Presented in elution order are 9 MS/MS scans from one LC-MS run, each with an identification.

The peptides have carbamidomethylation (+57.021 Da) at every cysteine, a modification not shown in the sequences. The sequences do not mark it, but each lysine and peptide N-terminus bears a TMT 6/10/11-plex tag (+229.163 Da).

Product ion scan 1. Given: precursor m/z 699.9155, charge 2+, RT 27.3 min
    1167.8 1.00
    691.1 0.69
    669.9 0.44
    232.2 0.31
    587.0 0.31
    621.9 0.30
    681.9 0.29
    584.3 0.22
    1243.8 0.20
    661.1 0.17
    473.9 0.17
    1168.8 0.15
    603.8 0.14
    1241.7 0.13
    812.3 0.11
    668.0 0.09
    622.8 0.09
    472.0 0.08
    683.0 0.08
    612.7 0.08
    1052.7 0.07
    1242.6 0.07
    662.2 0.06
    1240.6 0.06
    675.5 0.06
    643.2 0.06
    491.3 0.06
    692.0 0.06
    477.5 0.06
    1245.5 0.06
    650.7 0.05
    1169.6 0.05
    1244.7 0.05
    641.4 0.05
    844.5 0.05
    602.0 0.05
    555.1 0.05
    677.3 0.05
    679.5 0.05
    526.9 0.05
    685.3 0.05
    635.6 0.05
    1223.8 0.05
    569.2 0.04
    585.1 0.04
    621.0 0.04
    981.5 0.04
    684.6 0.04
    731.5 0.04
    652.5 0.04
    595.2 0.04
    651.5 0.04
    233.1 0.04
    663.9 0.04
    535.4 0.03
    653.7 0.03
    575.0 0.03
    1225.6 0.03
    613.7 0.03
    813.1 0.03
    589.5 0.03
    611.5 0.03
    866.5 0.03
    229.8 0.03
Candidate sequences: {"KGSLHAN[Deamidated]GR": "near certain"}
Formula: C54[13C]8H105N17[15N]2O17
Species: Homo sapiens
Measured neutral mass: 1397.816 Da
Fragment assignments: y2 at 232.2; y5 at 555.1; b7++ at 584.3; y6 at 668.0; precursor-H2O++ at 691.1; b3 at 731.5; y8 at 812.3; b4 at 844.5; b5 at 981.5; b6 at 1052.7; b7 at 1167.8; b7 iso1 at 1168.8

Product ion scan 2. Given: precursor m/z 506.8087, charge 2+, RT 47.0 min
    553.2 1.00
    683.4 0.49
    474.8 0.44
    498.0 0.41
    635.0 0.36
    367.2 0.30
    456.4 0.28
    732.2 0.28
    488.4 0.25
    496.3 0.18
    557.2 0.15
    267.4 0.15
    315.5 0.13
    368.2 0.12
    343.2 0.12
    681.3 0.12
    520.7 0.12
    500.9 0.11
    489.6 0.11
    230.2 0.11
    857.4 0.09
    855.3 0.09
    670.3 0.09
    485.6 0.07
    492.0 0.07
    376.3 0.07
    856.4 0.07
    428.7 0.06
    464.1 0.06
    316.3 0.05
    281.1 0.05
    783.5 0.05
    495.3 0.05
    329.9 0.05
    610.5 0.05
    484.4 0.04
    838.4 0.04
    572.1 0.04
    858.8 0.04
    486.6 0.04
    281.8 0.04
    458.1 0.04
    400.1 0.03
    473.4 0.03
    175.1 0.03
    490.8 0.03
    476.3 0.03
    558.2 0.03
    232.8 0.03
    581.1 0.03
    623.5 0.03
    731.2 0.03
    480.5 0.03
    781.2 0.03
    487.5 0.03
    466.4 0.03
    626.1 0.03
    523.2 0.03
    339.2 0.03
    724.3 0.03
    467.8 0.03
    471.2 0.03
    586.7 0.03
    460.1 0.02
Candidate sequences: {"LLPGNNR": "very likely"}
Formula: C41[13C]4H78N13[15N]O12
Species: Homo sapiens
Measured neutral mass: 1011.603 Da
Fragment assignments: y1 at 175.1; b1 at 343.2; b2 at 456.4; y4 at 460.1; precursor-H2O++ at 498.0; b3 at 553.2; y5 at 557.2; y5 iso1 at 558.2; y6 at 670.3; b5 at 724.3; b6 at 838.4

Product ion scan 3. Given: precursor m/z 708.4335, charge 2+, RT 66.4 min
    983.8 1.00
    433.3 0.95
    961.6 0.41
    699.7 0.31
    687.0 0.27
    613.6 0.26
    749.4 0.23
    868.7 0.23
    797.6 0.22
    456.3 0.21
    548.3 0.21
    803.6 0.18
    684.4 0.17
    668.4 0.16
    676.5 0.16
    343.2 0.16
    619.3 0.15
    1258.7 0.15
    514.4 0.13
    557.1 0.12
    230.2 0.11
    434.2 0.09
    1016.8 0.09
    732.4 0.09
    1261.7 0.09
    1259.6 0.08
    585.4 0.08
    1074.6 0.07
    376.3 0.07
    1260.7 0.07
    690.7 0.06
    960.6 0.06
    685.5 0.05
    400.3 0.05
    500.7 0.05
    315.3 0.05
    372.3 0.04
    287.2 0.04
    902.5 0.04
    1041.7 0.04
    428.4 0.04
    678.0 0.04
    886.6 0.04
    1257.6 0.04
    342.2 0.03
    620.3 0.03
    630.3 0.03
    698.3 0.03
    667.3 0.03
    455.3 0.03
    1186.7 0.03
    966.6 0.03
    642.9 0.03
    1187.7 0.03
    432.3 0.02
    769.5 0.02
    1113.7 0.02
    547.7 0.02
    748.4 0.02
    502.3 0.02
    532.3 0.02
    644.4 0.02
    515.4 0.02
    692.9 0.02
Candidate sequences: {"GINVALAN[Deamidated]GK": "near certain"}
Formula: C57[13C]8H112N14[15N]2O18
Species: Homo sapiens
Measured neutral mass: 1414.852 Da
Fragment assignments: b1 at 287.2; a2 at 372.3; y1 at 376.3; b2 at 400.3; y2 at 433.3; y2 iso1 at 434.2; b3 at 514.4; b3 iso1 at 515.4; y3 at 548.3; a4 at 585.4; b4 at 613.6; y4 at 619.3; y4 iso1 at 620.3; b5 at 684.4; b5 iso1 at 685.5; precursor-H2O++ at 699.7; y5 at 732.4; b6 at 797.6; y6 at 803.6; b7 at 868.7; y7 at 902.5; b8-NH3 at 966.6; b8 at 983.8; y8 at 1016.8

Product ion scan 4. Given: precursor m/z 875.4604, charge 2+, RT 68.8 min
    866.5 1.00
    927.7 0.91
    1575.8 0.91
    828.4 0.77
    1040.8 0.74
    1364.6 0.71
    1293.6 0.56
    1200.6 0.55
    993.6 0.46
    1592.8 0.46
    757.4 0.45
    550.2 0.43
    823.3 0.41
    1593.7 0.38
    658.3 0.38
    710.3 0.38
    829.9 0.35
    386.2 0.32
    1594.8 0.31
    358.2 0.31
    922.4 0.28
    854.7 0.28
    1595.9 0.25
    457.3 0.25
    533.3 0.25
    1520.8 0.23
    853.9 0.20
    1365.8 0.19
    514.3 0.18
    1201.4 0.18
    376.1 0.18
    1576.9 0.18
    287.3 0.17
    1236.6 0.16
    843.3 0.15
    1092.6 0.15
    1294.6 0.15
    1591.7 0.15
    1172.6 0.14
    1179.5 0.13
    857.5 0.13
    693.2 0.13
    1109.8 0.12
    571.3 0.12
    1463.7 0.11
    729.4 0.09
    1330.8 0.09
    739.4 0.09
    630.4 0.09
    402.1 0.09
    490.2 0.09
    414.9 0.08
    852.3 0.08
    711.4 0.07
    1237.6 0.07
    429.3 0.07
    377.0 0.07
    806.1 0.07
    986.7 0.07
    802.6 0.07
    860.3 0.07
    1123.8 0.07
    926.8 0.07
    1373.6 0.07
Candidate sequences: {"GVAGGSVAVLCPYN[Deamidated]R": "very likely"}
Formula: C73[13C]4H125N20[15N]O23S
Species: Homo sapiens
Measured neutral mass: 1748.906 Da
Fragment assignments: b1 at 287.3; a2 at 358.2; b2 at 386.2; a3 at 429.3; b3 at 457.3; b4 at 514.3; y4-NH3 at 533.3; y4 at 550.2; b5 at 571.3; a6 at 630.4; b6 at 658.3; y5-NH3 at 693.2; y5 at 710.3; y5 iso1 at 711.4; b7-H2O at 739.4; b7 at 757.4; y6 at 823.3; b8 at 828.4; precursor-H2O++ at 866.5; y7 at 922.4; y8 at 993.6; b10 at 1040.8; y9 at 1092.6; a11 at 1172.6; y10 at 1179.5; b11 at 1200.6; b11 iso1 at 1201.4; y11 at 1236.6; y11 iso1 at 1237.6; y12 at 1293.6; y12 iso1 at 1294.6; y13 at 1364.6; y13 iso1 at 1365.8; y14 at 1463.7; b14 at 1575.8; b14 iso1 at 1576.9

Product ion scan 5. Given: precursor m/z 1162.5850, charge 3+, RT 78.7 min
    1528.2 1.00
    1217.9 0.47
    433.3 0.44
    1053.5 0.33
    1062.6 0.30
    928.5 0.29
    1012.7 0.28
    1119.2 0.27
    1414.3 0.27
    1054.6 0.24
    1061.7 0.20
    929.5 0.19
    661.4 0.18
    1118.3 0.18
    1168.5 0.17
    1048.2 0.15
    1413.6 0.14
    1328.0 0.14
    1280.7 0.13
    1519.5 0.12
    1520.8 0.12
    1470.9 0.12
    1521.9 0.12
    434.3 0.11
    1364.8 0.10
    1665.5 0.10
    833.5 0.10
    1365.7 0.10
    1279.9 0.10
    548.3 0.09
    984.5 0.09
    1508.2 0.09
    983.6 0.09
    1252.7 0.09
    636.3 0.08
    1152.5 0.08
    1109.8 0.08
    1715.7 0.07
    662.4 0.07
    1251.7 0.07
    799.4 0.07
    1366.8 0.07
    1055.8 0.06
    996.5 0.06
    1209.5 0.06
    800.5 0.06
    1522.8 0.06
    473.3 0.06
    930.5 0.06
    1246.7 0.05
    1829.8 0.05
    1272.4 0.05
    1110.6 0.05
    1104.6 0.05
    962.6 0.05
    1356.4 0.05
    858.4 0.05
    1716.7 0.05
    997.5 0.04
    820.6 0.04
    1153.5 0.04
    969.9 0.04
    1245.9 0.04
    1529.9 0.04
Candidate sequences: {"SGVYYEPSCTQNVNHGVLVVGYGDLN[Deamidated]GK": "near certain"}
Formula: C148[13C]8H239N37[15N]2O49S
Species: Homo sapiens
Measured neutral mass: 3484.733 Da
Fragment assignments: y2 at 433.3; y2 iso1 at 434.3; b3 at 473.3; y3 at 548.3; b4 at 636.3; y4 at 661.4; y4 iso1 at 662.4; b5 at 799.4; y14-H2O++ at 820.6; y6 at 833.5; b6 at 928.5; b6 iso1 at 929.5; b15++ at 983.6; y17-NH3++ or y17-H2O++ at 984.5; y7 at 996.5; y18-H2O++ at 1048.2; y8 at 1053.5; y8 iso1 at 1054.6; b17++ at 1061.7; b18++ at 1118.3; y9 at 1152.5; y9 iso1 at 1153.5; y10 at 1251.7; y22++ at 1279.9; y11 at 1364.8; y11 iso1 at 1365.7; b24++ at 1413.6; y13 at 1520.8; y13 iso1 at 1521.9

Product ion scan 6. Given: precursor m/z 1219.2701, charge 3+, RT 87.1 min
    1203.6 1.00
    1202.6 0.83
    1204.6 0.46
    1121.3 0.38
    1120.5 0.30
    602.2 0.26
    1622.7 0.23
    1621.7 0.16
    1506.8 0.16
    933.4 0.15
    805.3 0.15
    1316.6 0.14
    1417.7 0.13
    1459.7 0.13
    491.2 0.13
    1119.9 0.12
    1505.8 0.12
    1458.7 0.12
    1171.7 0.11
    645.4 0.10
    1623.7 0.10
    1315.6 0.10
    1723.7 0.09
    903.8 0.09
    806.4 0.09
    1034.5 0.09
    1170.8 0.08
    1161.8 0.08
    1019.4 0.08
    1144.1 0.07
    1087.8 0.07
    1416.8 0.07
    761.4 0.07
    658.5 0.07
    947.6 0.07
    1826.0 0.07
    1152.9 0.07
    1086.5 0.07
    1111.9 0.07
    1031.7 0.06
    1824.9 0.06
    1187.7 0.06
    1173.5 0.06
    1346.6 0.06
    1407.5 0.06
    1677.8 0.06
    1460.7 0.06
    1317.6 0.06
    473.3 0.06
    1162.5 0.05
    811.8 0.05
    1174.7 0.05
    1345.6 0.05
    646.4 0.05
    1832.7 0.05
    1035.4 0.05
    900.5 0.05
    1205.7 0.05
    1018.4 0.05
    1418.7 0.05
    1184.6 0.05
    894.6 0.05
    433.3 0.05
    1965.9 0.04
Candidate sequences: {"NFPPSQDASGDLYTTSSQLTLPATQCPDGK selected as M+1": "very likely"}
Formula: C152[13C]8H250N38[15N]2O55S
Measured neutral mass: 3654.788 Da (M+1 peak)
Fragment assignments: y2 at 433.3; b2-H2O at 473.3; b2 at 491.2; y9++ at 602.2; y4 at 645.4; y4 iso1 at 646.4; y10++ at 658.5; y5 at 805.3; y5 iso1 at 806.4; b6 at 900.5; y6 at 933.4; y7 at 1034.5; y7 iso1 at 1035.4; b8 at 1086.5; b19++ at 1120.5; b20++ at 1170.8; b9 at 1173.5; b9 iso1 at 1174.7; y9-H2O at 1184.6; y9 at 1202.6; y10 at 1315.6; b11 at 1345.6; b12 at 1458.7; b12 iso1 at 1459.7; b26++ at 1505.8; b13 at 1621.7

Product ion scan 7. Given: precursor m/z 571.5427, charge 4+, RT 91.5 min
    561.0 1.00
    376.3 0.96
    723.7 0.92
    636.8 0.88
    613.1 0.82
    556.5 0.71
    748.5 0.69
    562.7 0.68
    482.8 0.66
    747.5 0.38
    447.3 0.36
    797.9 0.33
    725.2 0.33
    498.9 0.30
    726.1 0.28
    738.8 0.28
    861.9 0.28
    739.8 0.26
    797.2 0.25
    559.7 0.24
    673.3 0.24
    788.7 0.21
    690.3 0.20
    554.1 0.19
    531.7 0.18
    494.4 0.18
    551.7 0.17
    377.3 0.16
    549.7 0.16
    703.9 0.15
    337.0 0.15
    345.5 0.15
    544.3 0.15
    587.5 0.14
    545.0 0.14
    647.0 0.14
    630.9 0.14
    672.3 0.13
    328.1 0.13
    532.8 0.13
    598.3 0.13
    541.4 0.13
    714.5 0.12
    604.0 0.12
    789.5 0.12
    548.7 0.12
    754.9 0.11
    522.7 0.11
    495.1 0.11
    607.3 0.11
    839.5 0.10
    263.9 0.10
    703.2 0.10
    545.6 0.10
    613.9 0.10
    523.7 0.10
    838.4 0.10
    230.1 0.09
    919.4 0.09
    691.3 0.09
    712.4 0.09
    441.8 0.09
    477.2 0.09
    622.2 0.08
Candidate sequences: {"DLTLDQAYSYAVENAK and an aluminium ion in place of three protons (+23.958 Da), position not fixed by the fragments": "very likely"}
Species: Homo sapiens
Measured neutral mass: 2282.142 Da
Fragment assignments: y1 at 376.3; y1 iso1 at 377.3; y2 at 447.3; y3-NH3 at 544.3; b8++ at 587.5; b9++ at 630.9; y10++ or y4-NH3 at 673.3; y4 at 690.3; y4 iso1 at 691.3; b10++ at 712.4; b13++ at 861.9

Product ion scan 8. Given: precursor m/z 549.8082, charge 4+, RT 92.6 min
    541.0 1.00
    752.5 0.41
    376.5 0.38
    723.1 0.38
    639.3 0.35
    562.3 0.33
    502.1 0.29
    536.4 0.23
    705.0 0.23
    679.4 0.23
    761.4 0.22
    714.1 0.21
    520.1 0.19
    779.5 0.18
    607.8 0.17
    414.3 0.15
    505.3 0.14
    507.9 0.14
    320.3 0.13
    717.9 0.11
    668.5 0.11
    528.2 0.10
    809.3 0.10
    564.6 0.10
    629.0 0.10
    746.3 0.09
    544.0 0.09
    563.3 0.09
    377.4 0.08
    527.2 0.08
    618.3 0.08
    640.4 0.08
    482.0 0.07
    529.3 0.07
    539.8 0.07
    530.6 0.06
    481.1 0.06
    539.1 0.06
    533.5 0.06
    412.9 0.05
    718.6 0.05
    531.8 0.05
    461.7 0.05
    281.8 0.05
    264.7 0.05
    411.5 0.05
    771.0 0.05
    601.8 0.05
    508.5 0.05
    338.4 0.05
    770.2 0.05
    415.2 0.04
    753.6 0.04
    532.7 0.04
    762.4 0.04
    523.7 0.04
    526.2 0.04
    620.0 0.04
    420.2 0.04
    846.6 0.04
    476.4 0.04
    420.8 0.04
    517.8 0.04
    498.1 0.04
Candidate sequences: {"IAPQLSTEELVSLGEK plus an aluminium ion in place of three protons (+23.958 Da), site not determined": "very likely"}
Species: Homo sapiens
Measured neutral mass: 2195.204 Da
Fragment assignments: y1 at 376.5; y1 iso1 at 377.4; b2 at 414.3; b2 iso1 at 415.2; y2 at 505.3; y3 at 562.3; y3 iso1 at 563.3; y8++ at 564.6; y9++ at 629.0; b4 at 639.3; b4 iso1 at 640.4; b10++ at 668.5; y10++ at 679.4; b11++ at 717.9; y11++ at 723.1; b5 at 752.5; b5 iso1 at 753.6; b12++ at 761.4; y12++ at 779.5

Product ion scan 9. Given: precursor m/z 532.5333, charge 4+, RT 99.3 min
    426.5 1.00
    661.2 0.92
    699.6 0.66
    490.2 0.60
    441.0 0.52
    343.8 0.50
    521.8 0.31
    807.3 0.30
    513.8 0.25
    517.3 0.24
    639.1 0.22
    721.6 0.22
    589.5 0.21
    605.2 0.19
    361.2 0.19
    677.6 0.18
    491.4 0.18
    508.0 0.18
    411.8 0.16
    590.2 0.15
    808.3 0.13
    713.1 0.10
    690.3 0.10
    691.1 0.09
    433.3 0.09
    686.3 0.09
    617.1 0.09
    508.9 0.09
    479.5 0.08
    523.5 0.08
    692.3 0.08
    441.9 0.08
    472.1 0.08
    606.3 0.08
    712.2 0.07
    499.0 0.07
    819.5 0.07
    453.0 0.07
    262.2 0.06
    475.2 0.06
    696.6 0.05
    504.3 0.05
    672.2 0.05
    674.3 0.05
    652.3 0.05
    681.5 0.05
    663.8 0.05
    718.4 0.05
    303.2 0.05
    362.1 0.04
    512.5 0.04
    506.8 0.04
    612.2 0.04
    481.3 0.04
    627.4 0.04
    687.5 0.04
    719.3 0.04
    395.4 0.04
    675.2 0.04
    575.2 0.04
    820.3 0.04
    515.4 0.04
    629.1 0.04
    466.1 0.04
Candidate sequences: {"LFDSDPITVTVPVEVSR with an aluminium ion in place of three protons (+23.958 Da); the site is not settled": "very likely"}
Species: Homo sapiens
Measured neutral mass: 2126.104 Da
Fragment assignments: y2 at 262.2; y3 at 361.2; y3 iso1 at 362.1; b2 at 490.2; b2 iso1 at 491.4; b3 at 605.2; b3 iso1 at 606.3; y12++ at 661.2; b4-H2O at 674.3; y13++ at 718.4; b5 at 807.3; b5 iso1 at 808.3; y15++ at 819.5

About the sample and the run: Organism: Homo sapiens. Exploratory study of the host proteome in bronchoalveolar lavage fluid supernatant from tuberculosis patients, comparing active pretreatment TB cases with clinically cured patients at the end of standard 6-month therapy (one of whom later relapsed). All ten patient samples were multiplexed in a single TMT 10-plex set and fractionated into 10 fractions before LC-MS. Recorded for this sample: material: bronchoalveolar lavage fluid supernatant; mixed groups: active TB pretreatment and end of treatment in one TMT set; extract: albumin and IgG depleted, C18 StageTip fractionated peptides; fraction: fraction 5. Digestion protease: trypsin. Fragmentation by CID; spectra measured on Orbitrap Fusion Lumos. Fragment m/z values are accurate only to about 0.5.